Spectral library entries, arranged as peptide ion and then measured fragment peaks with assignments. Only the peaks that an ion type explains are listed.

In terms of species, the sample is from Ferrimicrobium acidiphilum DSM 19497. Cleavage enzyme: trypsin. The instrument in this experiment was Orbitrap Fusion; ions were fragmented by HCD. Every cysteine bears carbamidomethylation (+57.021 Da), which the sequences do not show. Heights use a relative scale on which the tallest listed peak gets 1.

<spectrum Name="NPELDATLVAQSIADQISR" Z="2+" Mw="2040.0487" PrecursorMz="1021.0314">
<mass_to_charge>175.119 212.103 262.151 341.145 437.204 454.230 455.213 503.293 569.259 618.322 623.269 640.294 689.358 723.331 741.344 802.446 836.415 854.427 889.475 935.477 936.468 953.495 964.013 1012.026 1017.534 1024.534 1071.545 1088.571 1152.594 1187.637 1300.722 1401.767 1472.808 1587.835 1700.918</mass_to_charge>
<int>0.03 0.14 0.06 0.16 0.04 0.10 0.07 0.08 0.15 0.10 0.07 0.15 0.20 0.13 0.14 0.11 0.22 0.14 0.31 0.04 0.08 0.25 0.08 0.14 0.28 0.06 0.05 1.00 0.05 0.64 0.40 0.38 0.26 0.38 0.20</int>
<ann>"y1" "b2" "y2" "b3" "b4-NH3" "b4" "int. PELD" "y4" "b5" "y5" "b6-NH3" "b6" "y6" "b7-H2O" "b7" "y7" "b8-H2O" "b8" "y8" "b9-H2O" "b9-NH3" "b9" "y18++" "precursor-H2O++" "y9" "b10" "y10-NH3" "y10" "b11" "y11" "y12" "y13" "y14" "y15" "y16"</ann>
</spectrum>
Chance of being right: 99%

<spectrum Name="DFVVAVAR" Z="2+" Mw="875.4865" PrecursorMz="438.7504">
<mass_to_charge>120.081 158.092 171.112 171.149 175.119 199.144 229.129 235.108 245.092 246.156 263.103 270.181 328.198 341.217 345.225 362.172 416.262 515.331 614.398</mass_to_charge>
<int>0.34 0.02 0.02 0.10 0.13 0.05 0.08 1.00 0.02 0.04 0.57 0.06 0.04 0.02 0.09 0.13 0.58 0.95 0.57</int>
<ann>"immonium F" "y1-NH3" "int. VA" "int. VV-CO" "y1" "int. VV" "y2-NH3" "a2" "b2-H2O" "y2" "b2" "int. VVA" "y3-NH3" "int. VAVA" "y3" "b3" "y4" "y5" "y6"</ann>
</spectrum>
Chance of being right: 99%